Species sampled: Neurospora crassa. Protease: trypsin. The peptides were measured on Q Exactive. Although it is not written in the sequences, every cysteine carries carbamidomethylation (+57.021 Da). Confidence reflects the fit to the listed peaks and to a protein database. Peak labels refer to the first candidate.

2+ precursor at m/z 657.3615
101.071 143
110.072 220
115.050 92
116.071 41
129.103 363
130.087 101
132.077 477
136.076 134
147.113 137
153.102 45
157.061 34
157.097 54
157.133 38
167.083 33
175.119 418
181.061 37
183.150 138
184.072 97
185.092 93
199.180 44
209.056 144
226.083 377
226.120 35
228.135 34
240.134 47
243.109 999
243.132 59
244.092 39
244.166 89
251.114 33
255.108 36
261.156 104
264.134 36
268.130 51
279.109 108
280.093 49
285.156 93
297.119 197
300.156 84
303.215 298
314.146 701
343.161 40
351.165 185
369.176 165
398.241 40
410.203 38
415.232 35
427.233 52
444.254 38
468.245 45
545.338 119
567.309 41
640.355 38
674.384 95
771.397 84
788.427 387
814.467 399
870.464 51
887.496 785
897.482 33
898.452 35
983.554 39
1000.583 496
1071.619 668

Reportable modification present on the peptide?
No, nothing to report.

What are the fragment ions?
101.071: imm. Q | 175.119: y1 | 226.083: b2-NH3 | 243.109: b2 | 243.132: int(EI) | 244.092: int(NE) | 297.119: b3-NH3 | 303.215: y2 | 314.146: b3 | 343.161: int(VNE) | 398.241: int(AIVN) | 410.203: b4-NH3 | 415.232: y3-NH3 | 427.233: b4 | 444.254: y7(2+) | 545.338: y4 | 674.384: y5 | 771.397: y6-NH3 | 788.427: y6 | 870.464: y7-NH3 | 887.496: y7 | 983.554: y8-NH3 | 1000.583: y8 | 1071.619: y9

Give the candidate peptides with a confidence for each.
NQAIVNEIEKR
Estimated confidence: 0.99

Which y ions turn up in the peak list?
y1, y2, y4, y5, y6, y7, y8 and y9.

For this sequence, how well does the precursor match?
-1.1 ppm, based on a calculated m/z of 657.3622.

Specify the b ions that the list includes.
b2, b3 and b4.

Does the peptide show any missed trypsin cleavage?
1 altogether: after K10.